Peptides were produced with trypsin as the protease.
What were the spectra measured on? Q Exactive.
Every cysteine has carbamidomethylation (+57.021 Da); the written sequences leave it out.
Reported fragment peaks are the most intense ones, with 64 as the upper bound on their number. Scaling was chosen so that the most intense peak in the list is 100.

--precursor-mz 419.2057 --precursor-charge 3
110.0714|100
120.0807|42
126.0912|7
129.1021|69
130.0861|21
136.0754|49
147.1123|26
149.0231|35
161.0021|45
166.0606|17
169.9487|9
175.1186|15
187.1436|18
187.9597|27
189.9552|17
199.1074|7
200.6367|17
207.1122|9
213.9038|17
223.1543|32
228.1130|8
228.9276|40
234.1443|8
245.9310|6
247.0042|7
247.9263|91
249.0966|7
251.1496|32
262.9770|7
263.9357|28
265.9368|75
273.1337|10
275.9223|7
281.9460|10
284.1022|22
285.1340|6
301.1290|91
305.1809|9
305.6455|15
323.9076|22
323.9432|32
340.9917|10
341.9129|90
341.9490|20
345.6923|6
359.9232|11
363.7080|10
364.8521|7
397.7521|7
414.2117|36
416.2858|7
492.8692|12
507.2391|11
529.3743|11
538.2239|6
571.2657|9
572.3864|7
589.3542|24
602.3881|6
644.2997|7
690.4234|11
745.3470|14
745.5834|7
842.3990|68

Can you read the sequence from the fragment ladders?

The precursor sits at m/z 419.2057 with charge 3+, so the neutral mass is 1254.595 Da.

y ions in order from the C-terminus, measured from water plus a proton (19.018):
y1 147.1123: +128.0945 = K
y2 234.1443: +87.0320 = S
y3 305.1809: +71.0366 = A
y5 507.2391: +202.0582 = a gap consistent with A + M, or D + S
y6 644.2997: +137.0606 = H
y7 745.3470: +101.0473 = T
y8 842.3990: +97.0520 = P
From the last y ion to the intact peptide (MH+): 413.20 = an unassigned stretch

Take a proton (1.007) as the start and read the b series from the N-terminus:
b2 301.1290: +300.1217 = a gap consistent with H + Y, or N + W
b3 414.2117: +113.0827 = L/I

Partial sequence: <300.1217>LPTH<202.0582>ASK. I and L are not distinguished.

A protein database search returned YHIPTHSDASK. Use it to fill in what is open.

YH accounts for the 300.1217 gap (calc. 300.122).
SD accounts for the 202.0582 gap (calc. 202.059).
Peptide mass: 1254.599 Da (calculated).

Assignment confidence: 99%
Marked peaks:
110.07 → Imm-H
129.10 → y1-H2O
130.09 → y1-NH3
136.08 → Imm-Y
147.11 → y1
234.14 → y2
273.13 → a2
301.13 → b2
305.18 → y3
364.85 → y10+++
414.21 → b3
507.24 → y5
538.22 → internal PTHSD
644.30 → y6
745.35 → y7
842.40 → y8